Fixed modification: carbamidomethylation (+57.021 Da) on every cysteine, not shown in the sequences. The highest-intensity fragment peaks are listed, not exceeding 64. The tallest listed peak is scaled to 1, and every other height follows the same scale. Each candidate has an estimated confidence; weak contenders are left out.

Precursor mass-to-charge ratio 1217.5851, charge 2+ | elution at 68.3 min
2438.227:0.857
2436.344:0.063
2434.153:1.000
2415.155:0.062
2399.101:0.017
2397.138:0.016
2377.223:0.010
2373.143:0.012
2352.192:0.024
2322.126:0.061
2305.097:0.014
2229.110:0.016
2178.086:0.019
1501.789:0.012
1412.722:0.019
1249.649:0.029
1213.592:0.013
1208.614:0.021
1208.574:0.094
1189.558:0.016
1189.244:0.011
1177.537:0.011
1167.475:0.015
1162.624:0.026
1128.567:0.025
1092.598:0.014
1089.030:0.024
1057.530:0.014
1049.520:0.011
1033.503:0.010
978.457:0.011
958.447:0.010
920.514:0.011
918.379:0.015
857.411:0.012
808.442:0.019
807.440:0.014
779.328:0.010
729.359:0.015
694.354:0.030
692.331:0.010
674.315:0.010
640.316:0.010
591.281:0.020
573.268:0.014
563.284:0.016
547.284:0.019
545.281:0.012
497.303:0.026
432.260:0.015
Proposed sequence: QEFSVTNESYSAGNLLFDGTVR
Chance of being right: 90%
Modified residues: none; Precursor mass error: +4.4 ppm; Matched intensity: 48%; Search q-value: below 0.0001; Observed mass: 2433.156 Da; Order not shown by the fragments: Q1-E2, F3-V5, N7-S9, A12-N14, G19-R22
Peak annotations: y4 (432.260), y5 (547.284), y6 (694.354), y7 (807.440), y8 (920.514), y11 (1162.624), y12 (1249.649), y13 (1412.722), y20++ (1089.030), b5 (591.281), b6 (692.331), b5-H2O (573.268), b6-H2O (674.315), b8-NH3 (918.379), a5 (563.284), prec-H2O++ (1208.574), prec (2434.153)

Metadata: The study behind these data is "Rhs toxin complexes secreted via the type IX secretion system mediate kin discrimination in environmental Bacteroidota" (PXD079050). This sample is of Chryseobacterium nematophagum origin. Sample conditions: material: culture supernatant (secreted proteins); genotype: wild type; time: overnight culture; extract: TCA precipitation. Proteins were digested with trypsin. Which instrument? timsTOF HT.